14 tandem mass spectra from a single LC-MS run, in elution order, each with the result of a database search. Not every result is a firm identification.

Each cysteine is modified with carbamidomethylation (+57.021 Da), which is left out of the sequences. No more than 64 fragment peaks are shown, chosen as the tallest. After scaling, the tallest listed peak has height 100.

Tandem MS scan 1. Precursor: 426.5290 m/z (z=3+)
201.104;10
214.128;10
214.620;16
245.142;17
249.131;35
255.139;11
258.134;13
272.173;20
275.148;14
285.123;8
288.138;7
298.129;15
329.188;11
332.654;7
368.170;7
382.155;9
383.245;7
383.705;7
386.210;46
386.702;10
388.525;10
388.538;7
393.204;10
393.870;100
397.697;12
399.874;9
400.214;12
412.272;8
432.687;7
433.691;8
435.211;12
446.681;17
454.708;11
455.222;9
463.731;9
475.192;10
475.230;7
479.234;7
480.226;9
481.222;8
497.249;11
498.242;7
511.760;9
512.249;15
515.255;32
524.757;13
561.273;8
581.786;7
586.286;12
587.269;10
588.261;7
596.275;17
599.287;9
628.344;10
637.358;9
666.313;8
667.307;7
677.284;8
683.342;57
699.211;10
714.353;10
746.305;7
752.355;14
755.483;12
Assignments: {"y2 +PR": 272.173, "y3 +G": 329.188, "y4 +G": 386.210, "y5 +E": 515.255, "y5++": 258.134, "y6 +A": 586.286, "y7 +P": 683.342, "b3++ +RRD": 214.620, "b6++ +S(ph)PA": 382.155, "b7++ +E": 446.681, "b8++ +G": 475.192, "y2-NH3": 255.139, "y7-NH3": 666.313, "y8-H3PO4": 752.355, "y10-H3PO4++": 512.249, "b4-H3PO4": 497.249, "b4-H3PO4++": 249.131, "b6-NH3": 746.305, "b7-H3PO4++": 397.697, "b9-H3PO4++": 454.708, "p-H3PO4+++": 393.870}
Peptide candidates: {"RRDS(ph)PAEGGPR": "confident, 99%"}

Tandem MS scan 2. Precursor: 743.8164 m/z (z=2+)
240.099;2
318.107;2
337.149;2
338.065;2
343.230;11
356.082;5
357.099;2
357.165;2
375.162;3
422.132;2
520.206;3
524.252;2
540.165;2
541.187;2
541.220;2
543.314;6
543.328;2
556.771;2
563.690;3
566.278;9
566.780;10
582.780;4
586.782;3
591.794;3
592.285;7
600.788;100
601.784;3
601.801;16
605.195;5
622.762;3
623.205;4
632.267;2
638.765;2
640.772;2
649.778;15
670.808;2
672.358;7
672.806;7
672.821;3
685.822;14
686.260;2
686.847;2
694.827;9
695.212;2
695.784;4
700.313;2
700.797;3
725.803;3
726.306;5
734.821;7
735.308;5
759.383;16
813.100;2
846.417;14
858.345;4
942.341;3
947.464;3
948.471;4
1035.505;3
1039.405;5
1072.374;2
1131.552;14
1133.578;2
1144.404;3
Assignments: {"y3 +PVK": 343.230, "y5 +AE": 543.314, "y6 +E": 672.358, "y7 +S": 759.383, "y8 +S": 846.417, "y9 +T": 947.464, "y11 +PS": 1131.552, "y11++": 566.278, "y12++ +S(ph)": 649.778, "y13++ +T": 700.313, "b3 +STS(ph)": 356.082, "b5 +PS": 540.165, "b11": 1144.404, "y12-H3PO4++": 600.788, "y12-H2O++": 640.772, "b6-H2O": 623.205, "p-H3PO4++": 694.827, "p-H2O++": 734.821, "p-NH3++": 735.308, "y11++ iso1": 566.780}
Peptide candidates: {"STS(ph)PSTSSEAEPVK": "confident, 98%"}

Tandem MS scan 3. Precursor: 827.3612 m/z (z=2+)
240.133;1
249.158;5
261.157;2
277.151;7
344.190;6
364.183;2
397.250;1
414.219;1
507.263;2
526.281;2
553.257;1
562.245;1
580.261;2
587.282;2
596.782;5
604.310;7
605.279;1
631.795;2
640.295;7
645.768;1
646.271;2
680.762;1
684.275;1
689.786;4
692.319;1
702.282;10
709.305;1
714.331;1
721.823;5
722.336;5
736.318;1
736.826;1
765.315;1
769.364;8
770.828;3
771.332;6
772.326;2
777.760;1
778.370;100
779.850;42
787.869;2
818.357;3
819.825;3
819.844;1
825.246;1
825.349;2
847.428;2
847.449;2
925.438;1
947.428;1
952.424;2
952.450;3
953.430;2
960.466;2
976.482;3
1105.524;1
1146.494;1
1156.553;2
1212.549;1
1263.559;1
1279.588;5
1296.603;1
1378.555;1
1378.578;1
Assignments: {"y2 +NK": 261.157, "y5 +PYT(ph)": 702.282, "y10++": 645.768, "y12++ +YS": 770.828, "b2 +LY": 277.151, "b3 +S": 364.183, "b5 +SE": 580.261, "b6 +E": 709.305, "b8 +SR": 952.450, "b10 +PY": 1212.549, "y3-H3PO4": 344.190, "y4-H3PO4": 507.263, "y5-H3PO4": 604.310, "y5-H2O": 684.275, "y7-H3PO4": 847.449, "y8-H3PO4": 976.482, "y9-H3PO4": 1105.524, "y9-H3PO4++": 553.257, "y10-H3PO4++": 596.782, "y11-H3PO4": 1279.588, "y11-H3PO4++": 640.295, "y11-NH3++": 680.762, "y12-H3PO4++": 721.823, "b5-H2O": 562.245, "a2": 249.158, "p-H3PO4++": 778.370, "p-H2O++": 818.357, "y12++ iso1": 771.332}
Peptide candidates: {"LYSSEESRPYT(ph)NK": "confident, 99%"}

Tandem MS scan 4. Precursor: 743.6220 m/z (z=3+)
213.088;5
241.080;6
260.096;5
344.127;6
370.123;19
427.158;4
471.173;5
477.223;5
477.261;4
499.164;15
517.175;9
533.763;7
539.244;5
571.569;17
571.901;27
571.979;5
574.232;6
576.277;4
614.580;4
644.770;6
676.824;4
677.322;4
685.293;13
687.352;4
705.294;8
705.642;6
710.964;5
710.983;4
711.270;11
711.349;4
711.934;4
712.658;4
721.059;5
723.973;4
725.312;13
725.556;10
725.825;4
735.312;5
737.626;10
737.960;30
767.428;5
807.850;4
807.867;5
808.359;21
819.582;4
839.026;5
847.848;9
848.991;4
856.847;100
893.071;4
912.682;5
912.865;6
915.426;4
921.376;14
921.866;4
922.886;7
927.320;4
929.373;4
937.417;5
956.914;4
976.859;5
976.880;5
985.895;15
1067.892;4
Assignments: {"y4": 576.277, "y5 +T": 677.322, "y7 +TH": 915.426, "y11++": 685.293, "y14++ +PMD": 856.847, "y15++ +E": 921.376, "y15+++": 614.580, "y16++ +E": 985.895, "b4": 517.175, "y14-H3PO4++": 807.867, "y14-H2O++": 847.848, "y15-NH3++": 912.865, "y16-H2O++": 976.880, "b2-H2O": 241.080, "b3-H2O": 370.123, "b4-H2O": 499.164, "p-H3PO4+++": 710.964, "p-H2O+++": 737.626, "p-NH3+++": 737.960, "int(PMD)": 344.127}
Peptide candidates: {"EEEEPMDTSS(ph)VTHTEHYK": "doubtful, 35%", "EEEEPMDTS(ph)SVTHTEHYK": "doubtful, 35%", "EEEEPMDT(ph)SSVTHTEHYK": "doubtful, 15%"}
The fragments leave the site open.

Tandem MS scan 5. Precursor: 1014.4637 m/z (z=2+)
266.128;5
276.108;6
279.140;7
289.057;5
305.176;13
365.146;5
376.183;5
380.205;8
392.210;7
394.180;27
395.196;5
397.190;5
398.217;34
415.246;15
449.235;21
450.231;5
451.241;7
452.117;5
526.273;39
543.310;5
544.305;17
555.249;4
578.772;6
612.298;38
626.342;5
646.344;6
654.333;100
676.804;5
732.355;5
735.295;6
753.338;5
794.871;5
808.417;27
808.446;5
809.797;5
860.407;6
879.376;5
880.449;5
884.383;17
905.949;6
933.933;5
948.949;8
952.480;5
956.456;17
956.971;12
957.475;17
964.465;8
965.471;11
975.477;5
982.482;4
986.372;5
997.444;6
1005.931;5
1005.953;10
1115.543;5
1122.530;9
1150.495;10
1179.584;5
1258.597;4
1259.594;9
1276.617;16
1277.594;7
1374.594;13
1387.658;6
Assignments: {"y4": 392.210, "y5 +G": 449.235, "y6 +Y": 612.298, "y8 +PV": 808.417, "y10 +SS": 982.482, "y13 +PQS(ph)": 1374.594, "y16++ +HQQ": 884.383, "b3 +FIH": 398.217, "b4 +Q": 526.273, "b5 +Q": 654.333, "y10-H2O": 964.465, "y13-H3PO4": 1276.617, "b3-H2O": 380.205, "b10-H3PO4": 1122.530, "a5": 626.342, "p-H3PO4++": 965.471, "p-NH3++": 1005.953, "int(HQQ)": 394.180}
Peptide candidates: {"FIHQQPQS(ph)SSPVYGSSAK": "tentative, 55%", "FIHQQPQSSS(ph)PVYGSSAK": "doubtful, 30%", "FIHQQPQSS(ph)SPVYGSSAK": "doubtful, 10%"}
The fragments leave the site open.

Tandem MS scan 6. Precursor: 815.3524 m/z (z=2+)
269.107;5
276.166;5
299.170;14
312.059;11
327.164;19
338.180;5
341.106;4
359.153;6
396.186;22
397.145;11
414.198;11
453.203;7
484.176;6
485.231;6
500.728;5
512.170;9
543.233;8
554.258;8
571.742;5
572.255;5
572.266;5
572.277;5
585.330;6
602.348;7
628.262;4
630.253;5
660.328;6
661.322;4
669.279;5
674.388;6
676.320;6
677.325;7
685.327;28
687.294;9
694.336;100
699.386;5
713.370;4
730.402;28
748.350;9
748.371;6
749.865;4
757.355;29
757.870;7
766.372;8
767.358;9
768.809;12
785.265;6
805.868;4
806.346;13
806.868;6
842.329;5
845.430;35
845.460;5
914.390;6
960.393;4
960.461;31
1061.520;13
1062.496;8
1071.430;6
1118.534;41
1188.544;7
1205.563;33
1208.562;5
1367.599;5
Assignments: {"y5": 602.348, "y7 +GA": 730.402, "y8 +D": 845.430, "y9 +D": 960.461, "y10 +T": 1061.520, "y11 +G": 1118.534, "y12 +S": 1205.563, "b3 +GSS(ph)": 312.059, "b5 +LS": 512.170, "b8 +GTD": 785.265, "y5-NH3": 585.330, "y7-NH3": 713.370, "y12-NH3": 1188.544, "y14-H3PO4++": 694.336, "b4-H3PO4": 327.164, "b5-H3PO4": 414.198, "b7-H3PO4": 572.266, "b8-H3PO4": 687.294, "a5": 484.176, "p-H3PO4++": 766.372, "p-H2O++": 806.346}
Peptide candidates: {"GSS(ph)LSGTDDGAQEVVK": "leaning, 80%", "GS(ph)SLSGTDDGAQEVVK": "doubtful, 20%"}
The fragments leave the site open.

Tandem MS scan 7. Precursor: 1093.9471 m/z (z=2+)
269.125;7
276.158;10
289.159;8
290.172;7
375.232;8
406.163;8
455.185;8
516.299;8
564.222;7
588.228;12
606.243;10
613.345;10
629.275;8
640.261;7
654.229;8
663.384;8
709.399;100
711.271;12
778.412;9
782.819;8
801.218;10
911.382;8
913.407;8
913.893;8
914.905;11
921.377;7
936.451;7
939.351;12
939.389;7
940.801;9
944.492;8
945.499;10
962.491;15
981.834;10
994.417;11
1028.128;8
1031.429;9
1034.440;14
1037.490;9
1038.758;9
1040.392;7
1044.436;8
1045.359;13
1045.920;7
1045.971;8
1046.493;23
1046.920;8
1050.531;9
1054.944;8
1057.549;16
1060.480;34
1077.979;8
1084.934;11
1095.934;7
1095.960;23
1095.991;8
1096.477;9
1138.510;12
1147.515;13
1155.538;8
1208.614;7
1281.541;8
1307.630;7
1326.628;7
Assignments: {"y7": 709.399, "y10 +PSS(ph)": 1060.480, "y11 +S": 1147.515, "b5": 606.243, "b8 +M(ox)EG": 939.351, "b9 +T": 1040.392, "y8-H3PO4": 778.412, "y15-NH3++": 782.819, "y17-H2O++": 911.382, "b5-H2O": 588.228, "p-H2O++": 1084.934, "int(FEE)": 406.163}
Peptide candidates: {"EAFEEM(ox)EGTSPSS(ph)PPPSGVR": "fairly confident, 85%"}

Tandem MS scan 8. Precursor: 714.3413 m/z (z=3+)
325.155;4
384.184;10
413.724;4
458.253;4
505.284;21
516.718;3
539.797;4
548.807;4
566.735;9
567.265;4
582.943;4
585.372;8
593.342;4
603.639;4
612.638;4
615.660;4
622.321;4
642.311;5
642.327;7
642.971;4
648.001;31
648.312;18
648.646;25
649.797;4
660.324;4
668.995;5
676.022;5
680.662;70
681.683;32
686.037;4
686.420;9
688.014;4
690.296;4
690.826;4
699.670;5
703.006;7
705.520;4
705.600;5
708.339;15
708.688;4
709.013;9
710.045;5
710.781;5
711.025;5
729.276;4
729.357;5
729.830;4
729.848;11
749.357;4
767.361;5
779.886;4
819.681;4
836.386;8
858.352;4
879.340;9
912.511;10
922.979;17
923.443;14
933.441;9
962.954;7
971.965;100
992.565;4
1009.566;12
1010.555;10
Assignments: {"y5": 585.372, "y6 +T": 686.420, "y8 +PE": 912.511, "y9 +P": 1009.566, "y9++": 505.284, "y17++": 923.443, "y18++ +P": 971.965, "y19+++ +P": 680.662, "b11++": 566.735, "b18++": 933.441, "y10-H3PO4++": 539.797, "y11-H2O++": 648.312, "y18-H3PO4++": 922.979, "y18-H2O++": 962.954, "b15-H3PO4++": 729.848, "p-H3PO4+++": 681.683, "p-H2O+++": 708.339}
Peptide candidates: {"TPPSTTVGSHS(ph)PPETPVLTR": "tentative, 55%", "TPPSTT(ph)VGSHSPPETPVLTR": "doubtful, 15%", "TPPSTTVGS(ph)HSPPETPVLTR": "doubtful, 10%"}
The fragments leave the site open.

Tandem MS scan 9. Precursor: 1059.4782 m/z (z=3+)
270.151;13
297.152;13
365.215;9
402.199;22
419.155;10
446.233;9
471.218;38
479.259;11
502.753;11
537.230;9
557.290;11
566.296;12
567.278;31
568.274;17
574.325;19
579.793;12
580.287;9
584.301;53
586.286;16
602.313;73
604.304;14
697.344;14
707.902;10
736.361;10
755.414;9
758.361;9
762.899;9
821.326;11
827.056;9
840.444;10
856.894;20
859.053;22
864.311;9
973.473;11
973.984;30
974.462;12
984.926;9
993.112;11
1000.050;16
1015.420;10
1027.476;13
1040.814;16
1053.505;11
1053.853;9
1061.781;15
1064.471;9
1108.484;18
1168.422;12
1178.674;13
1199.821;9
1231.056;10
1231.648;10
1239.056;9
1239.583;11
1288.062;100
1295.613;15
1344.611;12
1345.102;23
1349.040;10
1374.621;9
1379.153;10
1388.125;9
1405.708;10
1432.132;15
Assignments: {"y7": 697.344, "y10++ +GHL": 502.753, "y12++ +PG": 579.793, "y20++": 984.926, "y26++": 1288.062, "y27++ +L": 1344.611, "y28++ +S": 1388.125, "b4": 402.199, "b6 +SL": 602.313, "y26-H3PO4++": 1239.056, "y27-H3PO4++": 1295.613, "b3-H2O": 297.152, "b5-H2O": 471.218, "b6-H2O": 584.301, "y27++ iso1": 1345.102}
Peptide candidates: {"NSLSSLPTYSTGGAEPTTSS(ph)PGGHLPSHGSGR": "doubtful, 30%", "NSLSSLPTYSTGGAEPTTS(ph)SPGGHLPSHGSGR": "doubtful, 10%", "NSLSSLPTY(ph)STGGAEPTTSSPGGHLPSHGSGR": "doubtful, 5%"}
The fragments leave the site open.

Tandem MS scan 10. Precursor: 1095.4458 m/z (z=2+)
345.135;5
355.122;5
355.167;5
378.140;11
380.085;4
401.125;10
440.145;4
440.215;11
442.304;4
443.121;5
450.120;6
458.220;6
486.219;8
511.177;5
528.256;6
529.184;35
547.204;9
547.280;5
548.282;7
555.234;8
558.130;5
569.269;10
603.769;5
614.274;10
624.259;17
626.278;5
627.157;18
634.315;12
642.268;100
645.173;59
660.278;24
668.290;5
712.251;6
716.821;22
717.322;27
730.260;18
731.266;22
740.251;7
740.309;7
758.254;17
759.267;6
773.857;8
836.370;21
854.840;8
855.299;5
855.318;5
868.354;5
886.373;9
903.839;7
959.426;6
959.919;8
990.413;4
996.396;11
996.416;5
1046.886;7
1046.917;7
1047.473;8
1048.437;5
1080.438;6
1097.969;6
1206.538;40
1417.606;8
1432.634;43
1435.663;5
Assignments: {"y5": 547.280, "y6 +S": 634.315, "y8 +SD": 836.370, "y9 +C": 996.396, "y11 +PL": 1206.538, "y11++": 603.769, "y12++ +E": 668.290, "y13 +P": 1432.634, "y13++": 716.821, "b4": 443.121, "b6 +SD": 645.173, "b7 +I": 758.254, "b8 +P": 855.318, "y18-H3PO4++": 959.426, "b4-H3PO4": 345.135, "b6-H3PO4": 547.204, "b6-H2O": 627.157, "b7-H3PO4": 660.278, "b7-H2O": 740.251, "b9-H3PO4": 886.373, "a7": 730.260, "y13++ iso1": 717.322, "y18-H3PO4++ iso1": 959.919}
Peptide candidates: {"SSS(ph)TSDIPEPLCSDSSQGQK": "tentative, 40%", "SSST(ph)SDIPEPLCSDSSQGQK": "doubtful, 25%", "SS(ph)STSDIPEPLCSDSSQGQK": "doubtful, 15%", "SSSTS(ph)DIPEPLCSDSSQGQK": "doubtful, 10%"}
The fragments leave the site open.

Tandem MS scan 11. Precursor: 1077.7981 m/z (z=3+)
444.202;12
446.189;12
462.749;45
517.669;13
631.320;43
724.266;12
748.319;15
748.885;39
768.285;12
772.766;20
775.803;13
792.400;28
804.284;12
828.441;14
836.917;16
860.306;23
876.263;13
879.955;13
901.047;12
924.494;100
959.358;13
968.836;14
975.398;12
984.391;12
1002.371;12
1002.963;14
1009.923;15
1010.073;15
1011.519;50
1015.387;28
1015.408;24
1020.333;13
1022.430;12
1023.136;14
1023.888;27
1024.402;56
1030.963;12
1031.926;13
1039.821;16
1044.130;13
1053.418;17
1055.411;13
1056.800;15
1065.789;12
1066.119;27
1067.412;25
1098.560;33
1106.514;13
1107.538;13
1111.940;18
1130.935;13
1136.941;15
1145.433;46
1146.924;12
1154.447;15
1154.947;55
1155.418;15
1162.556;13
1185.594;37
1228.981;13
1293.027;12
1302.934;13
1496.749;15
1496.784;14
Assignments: {"y5": 631.320, "y8 +PPV": 924.494, "y8++": 462.749, "y9 +S": 1011.519, "y10 +S": 1098.560, "y11 +S": 1185.594, "y14 +PTL": 1496.784, "y14++": 748.885, "y15++ +S": 792.400, "y21++": 1106.514, "b7": 876.263, "b9 +GS": 1020.333, "b19++": 1023.888, "b20++ +S": 1067.412, "b22++ +SS": 1154.447, "b4-H3PO4": 444.202, "b14-NH3++": 772.766, "b15-H3PO4++": 775.803, "b19-NH3++": 1015.387, "b22-H2O++": 1145.433}
Peptide candidates: {"RSS(ph)MSSCGSSGYFSSSPTLSSSPPVLCNPK": "doubtful, 30%", "RS(ph)SMSSCGSSGYFSSSPTLSSSPPVLCNPK": "doubtful, 25%", "RSSMS(ph)SCGSSGYFSSSPTLSSSPPVLCNPK": "doubtful, 10%", "RSSMSS(ph)CGSSGYFSSSPTLSSSPPVLCNPK": "doubtful, 10%"}
The fragments leave the site open.

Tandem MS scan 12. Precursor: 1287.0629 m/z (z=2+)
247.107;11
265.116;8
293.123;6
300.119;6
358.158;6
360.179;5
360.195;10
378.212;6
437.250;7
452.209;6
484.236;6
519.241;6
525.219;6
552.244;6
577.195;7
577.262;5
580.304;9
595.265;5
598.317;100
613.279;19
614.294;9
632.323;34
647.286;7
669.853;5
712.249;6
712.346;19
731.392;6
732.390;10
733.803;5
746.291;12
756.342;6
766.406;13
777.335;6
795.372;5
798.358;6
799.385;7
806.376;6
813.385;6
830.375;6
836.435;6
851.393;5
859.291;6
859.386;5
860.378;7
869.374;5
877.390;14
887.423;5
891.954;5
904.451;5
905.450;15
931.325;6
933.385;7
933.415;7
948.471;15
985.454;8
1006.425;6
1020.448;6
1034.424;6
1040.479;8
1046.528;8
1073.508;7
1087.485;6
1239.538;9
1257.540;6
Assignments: {"y5": 598.317, "y7 +PA": 766.406, "y8 +S(ph)": 933.415, "y9 +S": 1020.448, "b8": 877.390, "b9 +E": 1006.425, "y4-NH3": 484.236, "y5-H2O": 580.304, "y12-H3PO4": 1257.540, "b7-H2O": 746.291, "b8-H2O": 859.386, "b10-H2O": 1087.485, "a2": 265.116, "int(PSD)": 300.119, "int(PPQE)": 452.209, "int(PSDAIE)": 613.279}
Peptide candidates: {"YETPSDAIEVIS(ph)PASS(ph)PAPPQEK": "leaning, 75%", "YETPSDAIEVIS(ph)PAS(ph)SPAPPQEK": "doubtful, 5%", "YETPSDAIEVISPAS(ph)S(ph)PAPPQEK": "doubtful, 5%"}
The fragments leave the site open.

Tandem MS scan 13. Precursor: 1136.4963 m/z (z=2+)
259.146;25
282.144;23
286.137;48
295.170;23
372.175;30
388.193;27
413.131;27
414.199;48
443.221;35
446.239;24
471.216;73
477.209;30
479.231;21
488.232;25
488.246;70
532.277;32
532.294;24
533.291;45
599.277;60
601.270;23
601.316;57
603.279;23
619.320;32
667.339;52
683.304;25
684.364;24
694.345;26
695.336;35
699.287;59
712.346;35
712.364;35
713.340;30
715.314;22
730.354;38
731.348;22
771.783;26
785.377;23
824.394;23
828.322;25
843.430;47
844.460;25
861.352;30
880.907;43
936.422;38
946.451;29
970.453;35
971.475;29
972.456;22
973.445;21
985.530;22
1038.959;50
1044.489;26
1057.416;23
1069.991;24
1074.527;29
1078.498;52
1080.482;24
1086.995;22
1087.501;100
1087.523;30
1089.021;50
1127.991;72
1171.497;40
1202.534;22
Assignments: {"y4": 532.294, "y5 +S(ph)": 699.287, "y6 +E": 828.322, "y9 +TEL": 1171.497, "b3 +DGL": 286.137, "b4 +Q": 414.199, "b5 +G": 471.216, "b6 +Q": 599.277, "b7 +L": 712.364, "b9 +EE": 970.453, "b11 +MT": 1202.534, "y5-H3PO4": 601.316, "y6-H3PO4": 730.354, "y7-H3PO4": 843.430, "y15-H3PO4++": 880.907, "y18-H2O++": 1069.991, "b7-H2O": 694.345, "b7-NH3": 695.336, "b8-NH3": 824.394, "a5": 443.221, "a7": 684.364, "p-H3PO4++": 1087.501, "p-NH3++": 1127.991, "int(LEE)": 372.175}
Peptide candidates: {"DGLQGQLEEMTELES(ph)PKCK": "confident, 99%"}

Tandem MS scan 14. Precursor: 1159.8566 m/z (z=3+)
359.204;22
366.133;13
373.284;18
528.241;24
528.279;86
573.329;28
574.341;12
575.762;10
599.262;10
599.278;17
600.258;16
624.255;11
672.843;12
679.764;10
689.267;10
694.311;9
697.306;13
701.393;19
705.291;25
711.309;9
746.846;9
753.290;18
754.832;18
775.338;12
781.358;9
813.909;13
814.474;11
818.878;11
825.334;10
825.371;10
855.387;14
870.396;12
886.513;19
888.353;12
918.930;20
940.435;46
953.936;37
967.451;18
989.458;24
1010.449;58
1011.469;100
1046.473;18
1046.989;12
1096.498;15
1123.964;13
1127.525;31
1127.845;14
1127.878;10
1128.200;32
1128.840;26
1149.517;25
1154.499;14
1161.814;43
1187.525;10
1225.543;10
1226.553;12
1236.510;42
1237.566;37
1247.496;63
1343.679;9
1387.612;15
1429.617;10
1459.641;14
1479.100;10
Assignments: {"y3 +SPR": 359.204, "y5 +TL": 573.329, "y6 +Q": 701.393, "y7 +L": 814.474, "y12": 1343.679, "y15++ +PGE": 813.909, "y18++ +PES(ph)": 1010.449, "b6": 705.291, "b12": 1387.612, "b9-H2O": 1011.469}
Peptide candidates: {"EPSYPMPVQETQAPES(ph)PGENSEQALQTLSPR": "fairly confident, 85%"}

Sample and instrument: The sample under study is from Homo sapiens. Protease: trypsin. Instrument: autoflex.